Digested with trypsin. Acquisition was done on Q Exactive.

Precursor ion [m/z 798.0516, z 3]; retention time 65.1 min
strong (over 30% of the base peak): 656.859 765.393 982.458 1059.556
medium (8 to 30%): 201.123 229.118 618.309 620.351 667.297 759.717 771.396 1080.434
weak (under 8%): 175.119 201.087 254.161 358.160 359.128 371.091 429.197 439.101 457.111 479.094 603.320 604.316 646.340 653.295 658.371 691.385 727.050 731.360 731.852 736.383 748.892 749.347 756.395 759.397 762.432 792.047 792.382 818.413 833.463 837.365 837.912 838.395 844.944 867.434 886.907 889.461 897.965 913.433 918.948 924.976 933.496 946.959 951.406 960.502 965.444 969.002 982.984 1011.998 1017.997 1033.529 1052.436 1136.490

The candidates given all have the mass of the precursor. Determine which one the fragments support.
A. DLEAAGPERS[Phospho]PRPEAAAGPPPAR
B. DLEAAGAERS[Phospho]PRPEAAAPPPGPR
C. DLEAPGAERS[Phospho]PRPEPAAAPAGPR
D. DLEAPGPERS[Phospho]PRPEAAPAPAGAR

Answer: B, DLEAAGAERS[Phospho]PRPEAAAPPPGPR.

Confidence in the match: secure
Assigned peaks: 175.119 y1+, 201.087 internal EA, 201.123 a2+, 229.118 b2+, 254.161 y2-H2O+, 358.160 b3+, 429.197 b4+, 603.320 y6-NH3+, 618.309 b12-H3PO4++, 620.351 y6+, 656.859 y13++, 667.297 b12++, 691.385 y7+, 731.360 b14-H3PO4++, 762.432 y8+, 765.393 p-H3PO4+++, 792.047 p-H2O+++, 792.382 p-NH3+++, 818.413 y15++, 833.463 y9+, 837.912 b17-H3PO4++, 886.907 b17++, 897.965 y18-H3PO4++, 913.433 b9+, 933.496 y19-H3PO4++, 946.959 y18++, 969.002 y20-H3PO4++, 982.458 b10-H3PO4+, 1011.998 b21-H3PO4++, 1017.997 y20++, 1033.529 y21-H3PO4++, 1052.436 a10+, 1059.556 y11+, 1080.434 b10+